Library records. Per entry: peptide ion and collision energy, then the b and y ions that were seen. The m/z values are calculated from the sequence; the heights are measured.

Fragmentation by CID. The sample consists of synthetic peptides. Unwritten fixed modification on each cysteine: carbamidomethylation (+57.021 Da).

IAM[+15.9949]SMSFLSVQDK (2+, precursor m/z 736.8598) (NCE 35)
* 262.140:6 (y2)
* 332.164:6 (b3)
* 345.195:1 (y6^2)
* 390.198:21 (y3)
* 419.196:6 (b4)
* 462.245:1 (y8^2)
* 489.267:28 (y4)
* 550.236:20 (b5)
* 576.299:67 (y5)
* 637.268:10 (b6)
* 644.799:40 (y11^2)
* 680.318:20 (y12^2)
* 689.383:30 (y6)
* 784.337:11 (b7)
* 836.451:26 (y7)
* 897.421:46 (b8)
* 923.483:100 (y8)
* 984.453:14 (b9)
* 1054.524:18 (y9)
* 1083.521:21 (b10)
* 1141.556:50 (y10)
* 1211.580:14 (b11)
* 1288.591:7 (y11)
* 1326.607:21 (b12)
* 1359.628:2 (y12)

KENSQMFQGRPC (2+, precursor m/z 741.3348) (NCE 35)
* 258.145:5 (b2)
* 276.101:41 (y2)
* 372.188:3 (b3)
* 432.202:8 (y3)
* 433.197:1 (b7^2)
* 448.199:1 (y7^2)
* 459.220:4 (b4)
* 489.224:87 (y4)
* 497.227:1 (b8^2)
* 512.229:1 (y8^2)
* 587.278:7 (b5)
* 603.788:34 (b10^2)
* 612.766:1 (y10^2)
* 617.282:47 (y5)
* 652.314:15 (b11^2)
* 677.287:3 (y11^2)
* 718.319:21 (b6)
* 764.351:100 (y6)
* 865.387:19 (b7)
* 895.391:94 (y7)
* 993.446:25 (b8)
* 1023.450:29 (y8)
* 1050.467:6 (b9)
* 1110.482:40 (y9)
* 1206.568:55 (b10)
* 1224.525:65 (y10)
* 1303.621:1 (b11)
* 1353.567:46 (y11)

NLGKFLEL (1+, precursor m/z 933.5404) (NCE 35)
* 261.145:1 (y2)
* 285.156:3 (b3)
* 374.229:1 (y3)
* 413.251:9 (b4)
* 521.297:2 (y4)
* 560.319:30 (b5)
* 649.392:10 (y5)
* 673.403:60 (b6)
* 706.413:27 (y6)
* 802.446:100 (b7)
* 819.497:7 (y7)

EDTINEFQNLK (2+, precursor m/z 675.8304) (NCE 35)
* 245.077:2 (b2)
* 260.197:6 (y2)
* 346.124:6 (b3)
* 374.240:23 (y3)
* 446.730:1 (y7^2)
* 459.209:7 (b4)
* 502.298:23 (y4)
* 503.272:7 (y8^2)
* 553.796:10 (y9^2)
* 573.251:5 (b5)
* 611.309:1 (y10^2)
* 649.367:68 (y5)
* 702.294:6 (b6)
* 778.409:32 (y6)
* 849.362:4 (b7)
* 892.452:100 (y7)
* 977.421:7 (b8)
* 1005.536:9 (y8)
* 1091.464:2 (b9)
* 1106.584:7 (y9)
* 1204.548:9 (b10)
* 1221.611:1 (y10)

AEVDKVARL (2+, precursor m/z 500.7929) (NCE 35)
* 201.087:31 (b2)
* 229.658:1 (y4^2)
* 272.142:1 (b5^2)
* 288.203:5 (y2)
* 293.705:9 (y5^2)
* 300.155:5 (b3)
* 351.219:10 (y6^2)
* 357.195:1 (b7^2)
* 359.240:26 (y3)
* 400.753:100 (y7^2)
* 415.182:11 (b4)
* 435.246:36 (b8^2)
* 458.309:47 (y4)
* 465.274:15 (y8^2)
* 543.277:3 (b5)
* 586.404:36 (y5)
* 642.346:9 (b6)
* 701.430:44 (y6)
* 713.383:3 (b7)
* 800.499:24 (y7)
* 869.484:1 (b8)
* 929.541:1 (y8)

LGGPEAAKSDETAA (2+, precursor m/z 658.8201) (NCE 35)
* 228.134:1 (b3)
* 262.140:5 (y3)
* 325.187:1 (b4)
* 361.172:1 (y7^2)
* 362.703:1 (b8^2)
* 391.182:2 (y4)
* 406.219:1 (b9^2)
* 432.209:1 (y9^2)
* 454.230:13 (b5)
* 463.733:4 (b10^2)
* 496.730:1 (y10^2)
* 506.209:2 (y5)
* 525.267:31 (b6)
* 528.254:7 (b11^2)
* 545.257:29 (y11^2)
* 573.767:21 (y12^2)
* 578.778:53 (b12^2)
* 593.241:10 (y6)
* 596.304:69 (b7)
* 602.278:5 (y13^2)
* 614.296:100 (b13^2)
* 721.336:24 (y7)
* 724.399:18 (b8)
* 792.373:41 (y8)
* 811.431:5 (b9)
* 863.411:16 (y9)
* 926.458:9 (b10)
* 992.453:2 (y10)
* 1055.500:26 (b11)
* 1089.506:2 (y11)
* 1146.527:2 (y12)
* 1156.548:21 (b12)
* 1203.549:1 (y13)
* 1227.585:1 (b13)

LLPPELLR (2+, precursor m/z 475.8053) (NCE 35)
* 175.119:1 (y1)
* 227.175:5 (b2)
* 288.203:1 (y2)
* 314.195:1 (y5^2)
* 324.228:1 (b3)
* 362.721:100 (y6^2)
* 401.287:1 (y3)
* 419.263:1 (y7^2)
* 421.281:1 (b4)
* 530.330:1 (y4)
* 550.324:1 (b5)
* 627.382:1 (y5)
* 663.408:1 (b6)
* 724.435:16 (y6)
* 776.492:1 (b7)
* 837.519:1 (y7)

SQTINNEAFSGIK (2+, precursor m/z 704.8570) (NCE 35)
* 216.098:11 (b2)
* 260.197:1 (y2)
* 317.146:18 (b3)
* 317.218:18 (y3)
* 376.203:1 (y7^2)
* 404.250:24 (y4)
* 430.230:6 (b4)
* 433.224:1 (y8^2)
* 490.246:1 (y9^2)
* 544.273:5 (b5)
* 546.788:1 (y10^2)
* 551.319:20 (y5)
* 597.312:19 (y11^2)
* 622.356:24 (y6)
* 658.315:4 (b6)
* 661.341:3 (y12^2)
* 751.398:16 (y7)
* 787.358:5 (b7)
* 858.395:4 (b8)
* 865.441:24 (y8)
* 979.484:100 (y9)
* 1005.464:6 (b9)
* 1092.496:38 (b10)
* 1092.568:38 (y10)
* 1149.517:1 (b11)
* 1193.616:75 (y11)
* 1262.601:10 (b12)

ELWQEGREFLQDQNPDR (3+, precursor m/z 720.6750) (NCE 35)
* 243.134:3 (b2)
* 251.124:1 (y4^2)
* 290.146:2 (y2)
* 315.154:9 (y5^2)
* 372.667:2 (y6^2)
* 387.199:47 (y3)
* 429.213:5 (b3)
* 436.696:12 (y7^2)
* 450.222:2 (b7^2)
* 493.239:10 (y8^2)
* 501.242:52 (y4)
* 514.743:3 (b8^2)
* 557.272:7 (b4)
* 566.773:2 (y9^2)
* 588.278:23 (b9^2)
* 629.300:31 (y5)
* 631.294:8 (y10^2)
* 644.820:49 (b10^2)
* 686.314:11 (b5)
* 708.849:100 (b11^2)
* 709.345:100 (y11^2)
* 737.855:37 (y12^2)
* 743.336:2 (b6)
* 744.327:50 (y6)
* 766.362:23 (b12^2)
* 802.377:37 (y13^2)
* 830.392:46 (b13^2)
* 866.406:36 (y14^2)
* 872.386:49 (y7)
* 887.413:53 (b14^2)
* 899.437:4 (b7)
* 935.940:5 (b15^2)
* 959.446:33 (y15^2)
* 985.470:18 (y8)
* 993.453:5 (b16^2)
* 1015.988:1 (y16^2)
* 1028.480:4 (b8)
* 1132.538:3 (y9)
* 1175.548:10 (b9)
* 1261.581:1 (y10)
* 1288.632:13 (b10)
* 1416.691:1 (b11)
* 1417.682:1 (y11)
* 1474.703:1 (y12)
* 1531.718:1 (b12)